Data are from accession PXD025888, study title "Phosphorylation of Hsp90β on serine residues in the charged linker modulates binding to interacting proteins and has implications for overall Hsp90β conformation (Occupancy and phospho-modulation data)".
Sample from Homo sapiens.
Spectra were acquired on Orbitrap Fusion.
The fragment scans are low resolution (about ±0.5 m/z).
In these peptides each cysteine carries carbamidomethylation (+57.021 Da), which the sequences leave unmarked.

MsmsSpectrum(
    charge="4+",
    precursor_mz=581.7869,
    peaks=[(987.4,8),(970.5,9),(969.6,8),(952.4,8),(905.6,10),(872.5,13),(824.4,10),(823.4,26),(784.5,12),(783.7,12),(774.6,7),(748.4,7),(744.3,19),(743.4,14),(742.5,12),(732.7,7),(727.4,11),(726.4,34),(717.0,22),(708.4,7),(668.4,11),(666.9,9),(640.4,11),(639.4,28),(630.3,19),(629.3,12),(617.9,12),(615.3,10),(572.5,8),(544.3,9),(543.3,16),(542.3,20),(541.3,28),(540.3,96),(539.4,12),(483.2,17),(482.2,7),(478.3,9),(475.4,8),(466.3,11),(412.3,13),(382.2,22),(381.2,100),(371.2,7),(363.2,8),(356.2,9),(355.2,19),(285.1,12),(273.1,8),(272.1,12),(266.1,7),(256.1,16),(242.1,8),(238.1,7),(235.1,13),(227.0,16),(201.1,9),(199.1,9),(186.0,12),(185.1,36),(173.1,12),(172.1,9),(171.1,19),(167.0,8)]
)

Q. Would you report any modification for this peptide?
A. Yes. Mods: a heavy SILAC label on K11 and a heavy SILAC label on R22.

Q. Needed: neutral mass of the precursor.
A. Using (m/z − 1.00728) × 4, the mass is 2323.118 Da.

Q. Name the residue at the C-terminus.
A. It is arginine (R).

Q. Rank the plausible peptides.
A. IGNTEDGAPHK(+8.01)EDEPSVGQVAR(+10.01) (high)

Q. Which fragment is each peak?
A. 540.3 (y5), 185.1 (y1), 726.4 (y7), 541.3 (y5 M+1), 639.4 (y6), 823.4 (y8), 171.1 (b2), 355.2 (y3), 630.3 (b6), 483.2 (y4), 256.1 (y2), 412.3 (y8++), 285.1 (b3), 742.5 (b14-H2O++), 629.3 (b12++), 727.4 (y7 M+1), 466.3 (y4-NH3), 640.4 (y6 M+1), 824.4 (y8 M+1), 905.6 (y17++), 666.9 (y12++), 167.0 (y1-H2O), 242.1 (y4++), 952.4 (y9), 708.4 (y7-H2O), 238.1 (y2-H2O)

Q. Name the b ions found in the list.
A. b2, b3, b6 and b12.

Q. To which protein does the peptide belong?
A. (E3-independent) E2 ubiquitin-conjugating enzyme (UBE2O, Q9C0C9), residues 662 to 683.

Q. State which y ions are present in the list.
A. y1, y2, y3, y4, y5, y6, y7, y8, y9, y12 and y17.